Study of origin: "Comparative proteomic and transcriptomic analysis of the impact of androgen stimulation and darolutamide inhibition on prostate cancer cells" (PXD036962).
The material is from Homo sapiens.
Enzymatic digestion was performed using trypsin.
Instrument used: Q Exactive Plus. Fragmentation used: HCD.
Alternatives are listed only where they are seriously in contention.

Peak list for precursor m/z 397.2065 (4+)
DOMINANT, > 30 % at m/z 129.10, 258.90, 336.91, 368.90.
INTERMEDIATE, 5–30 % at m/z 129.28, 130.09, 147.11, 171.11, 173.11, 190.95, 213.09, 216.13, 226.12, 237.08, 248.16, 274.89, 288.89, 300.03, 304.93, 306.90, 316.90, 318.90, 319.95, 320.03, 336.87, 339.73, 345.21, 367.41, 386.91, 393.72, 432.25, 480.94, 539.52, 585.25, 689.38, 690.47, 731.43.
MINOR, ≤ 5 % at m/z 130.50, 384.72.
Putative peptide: SKPDEKDPEKSPTK (0.90)
PTMs: none
Formula: C67H112N18O26
Cleavages seen: 7 of 13
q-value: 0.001
From protein: Probable E3 ubiquitin-protein ligase HECTD4 (HECTD4, Q9Y4D8)
Location: 3385-3398
Protein's organism: Homo sapiens
Annotation: 129.10 y1-H2O | 130.09 y1-NH3 | 147.11 y1 | 173.11 y3^2 | 216.13 b2 | 248.16 y2 | 345.21 y3 | 384.72 y7-H2O^2 | 393.72 y7^2 | 432.25 y4 | 689.38 y6